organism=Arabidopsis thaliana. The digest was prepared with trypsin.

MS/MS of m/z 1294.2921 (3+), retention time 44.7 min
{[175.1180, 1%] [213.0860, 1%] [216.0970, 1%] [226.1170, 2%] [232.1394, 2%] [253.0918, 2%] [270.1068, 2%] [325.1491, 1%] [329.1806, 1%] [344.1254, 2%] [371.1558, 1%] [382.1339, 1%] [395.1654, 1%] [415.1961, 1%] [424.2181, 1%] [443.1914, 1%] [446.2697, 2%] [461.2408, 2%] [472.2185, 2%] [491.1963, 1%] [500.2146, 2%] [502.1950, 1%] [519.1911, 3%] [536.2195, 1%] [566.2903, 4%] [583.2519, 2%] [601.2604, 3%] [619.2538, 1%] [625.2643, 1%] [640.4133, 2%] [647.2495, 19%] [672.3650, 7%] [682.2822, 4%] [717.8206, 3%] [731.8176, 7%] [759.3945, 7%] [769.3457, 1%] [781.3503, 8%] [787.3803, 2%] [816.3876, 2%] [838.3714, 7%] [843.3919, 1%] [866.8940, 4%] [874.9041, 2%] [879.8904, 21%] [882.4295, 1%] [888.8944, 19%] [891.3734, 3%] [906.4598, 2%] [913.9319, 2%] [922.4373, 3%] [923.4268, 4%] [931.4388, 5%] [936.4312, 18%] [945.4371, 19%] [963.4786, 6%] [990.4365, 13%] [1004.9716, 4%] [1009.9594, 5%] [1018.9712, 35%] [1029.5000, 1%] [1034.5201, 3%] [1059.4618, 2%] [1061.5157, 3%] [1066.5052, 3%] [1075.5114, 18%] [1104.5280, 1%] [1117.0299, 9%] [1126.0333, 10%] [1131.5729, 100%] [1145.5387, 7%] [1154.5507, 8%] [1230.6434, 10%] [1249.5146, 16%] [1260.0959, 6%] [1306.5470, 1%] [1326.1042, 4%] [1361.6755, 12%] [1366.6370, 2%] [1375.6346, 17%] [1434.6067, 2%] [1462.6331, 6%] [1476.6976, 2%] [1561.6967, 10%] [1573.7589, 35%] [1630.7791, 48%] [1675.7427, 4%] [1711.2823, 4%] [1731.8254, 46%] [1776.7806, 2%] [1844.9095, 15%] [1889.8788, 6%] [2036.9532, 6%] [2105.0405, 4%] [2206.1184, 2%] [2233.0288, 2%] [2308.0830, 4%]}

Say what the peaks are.
175.12	y1
232.14	y2
446.27	y4
672.37	y6
759.39	y7
906.46	y8
963.48	y9
1034.52	y10
1131.57	y11
566.29	y11²⁺
1230.64	y12
1361.68	y13
1476.70	y14
1573.76	y15
787.38	y15²⁺
1630.78	y16
1731.83	y17
1844.91	y18
2206.12	y21
253.09	b2
382.13	b3
519.19	b4
647.25	b5
891.37	b7
990.44	b8
1249.51	b11
625.26	b11²⁺
1306.55	b12
682.28	b13²⁺
1462.63	b14
731.82	b14²⁺
1561.70	b15
781.35	b15²⁺
1675.74	b16
838.37	b16²⁺
1776.78	b17
888.89	b17²⁺
1889.88	b18
945.44	b18²⁺
1018.97	b19²⁺
1075.51	b20²⁺
1126.03	b21²⁺
2308.08	b22
1154.55	b22²⁺
1326.10	b25²⁺
1375.63	b26²⁺
1059.46	b9-H2O
879.89	b17-H2O²⁺
936.43	b18-H2O²⁺
1009.96	b19-H2O²⁺
1066.51	b20-H2O²⁺
1117.03	b21-H2O²⁺
1145.54	b22-H2O²⁺
1366.64	b26-H2O²⁺
491.20	a4
619.25	a5
213.09	internal PD
216.10	internal NT
226.12	internal QP
270.11	internal GPD
329.18	internal NTI
344.13	internal PDM
371.16	internal TGPD
395.17	internal EHQ
443.19	internal PDMV

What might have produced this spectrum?
HDEHQPFVSGN[+0.9840]GGVVNTIFITGPDMVPAGFSPETLGR
Certainty: near certain

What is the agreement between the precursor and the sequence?
The deviation from the calculated m/z of 1294.2915 is +0.5 ppm.